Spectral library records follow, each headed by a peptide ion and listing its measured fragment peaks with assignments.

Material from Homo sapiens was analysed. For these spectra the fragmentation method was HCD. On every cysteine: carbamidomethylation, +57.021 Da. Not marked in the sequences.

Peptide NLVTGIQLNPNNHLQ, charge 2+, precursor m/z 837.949
110.07 29 H immonium
136.08 7
155.12 8
183.11 12 internal-VT-H2O
200.14 86 a2+
201.12 16 internal-VT
228.13 83 b2+
240.13 8
251.15 9 internal-HL
268.16 10
309.19 8 b3-H2O+
327.20 59 b3+
368.19 8
397.22 16 y3+
400.22 10 internal-TGIQ
428.25 10 b4+
463.20 12 internal-PNNH
467.26 12 b5-H2O+
468.24 8 b5-NH3+
485.27 11 b5+
499.29 8
511.26 10 y4+
576.28 19 internal-PNNHL
598.35 10 b6+
690.33 9
705.33 14 y6-NH3+
722.36 100 y6+
803.42 7
819.37 13 y7-NH3+
904.49 7
931.47 7
949.48 29 y8+
1059.52 8
1060.52 28 y9-NH3+
1077.54 18 y9+
1190.63 7 y10+
1247.65 27 y11+
1331.67 10 y12-NH3+
1348.69 50 y12+
1447.75 9 y13+
Probability correct: 0.99

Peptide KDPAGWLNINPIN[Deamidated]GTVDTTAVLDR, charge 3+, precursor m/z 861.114
183.15 12
185.16 8
221.13 12
228.13 9 internal-LN
231.11 8
284.12 7 internal-DPA
326.17 13 internal-PIN[Deamidated]
415.74 22
491.25 10
555.29 8 b10++
573.34 9 y5+
655.31 13 b6+
674.38 8 y6+
676.30 9
733.41 8
736.88 11 y14++
768.40 10 b7+
775.44 16 y7+
830.46 100
832.45 18
833.44 8
882.45 15 b8+
883.44 7
890.46 46 y8+
891.48 13
977.53 28 b9-H2O+
989.53 23 y9+
995.53 16 b9+
1012.52 9
1030.52 15
1078.58 27
1090.57 9 y10+
1092.55 8 b10-NH3+
1109.57 36 b10+
1147.60 21 y11+
1214.59 7
1225.65 11
1244.62 10 y12-H2O+
1262.63 47 y12+
1472.77 15 y14+
Probability correct: 0.99

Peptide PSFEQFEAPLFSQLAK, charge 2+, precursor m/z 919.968
101.07 8 Q immonium
120.08 38 F immonium
130.09 7 y1-NH3+
147.11 8 y1+
157.10 13 a2+
167.08 19 b2-H2O+
185.09 34 b2+
218.15 24 y2+
243.13 8
277.12 13 internal-FE
284.20 7
314.15 21 b3-H2O+
331.24 8 y3+
332.16 26 b3+
372.18 8
405.18 16 internal-FEQ
413.24 7
433.21 22 a4+
461.20 46 b4+
535.33 7
542.28 17
546.33 24 y5+
589.26 32 b5+
693.39 17 y6+
736.33 16 b6+
752.47 100
853.52 32
865.37 18 b7+
903.53 88 y8+
924.55 26
936.41 25 b8+
974.57 54 y9+
1053.59 18
1103.62 43 y10+
1146.54 8 b10+
1184.64 24
1250.68 52 y11+
1361.69 8 y12-NH3+
1378.72 17 y12+
1507.77 20 y13+
Probability correct: 0.99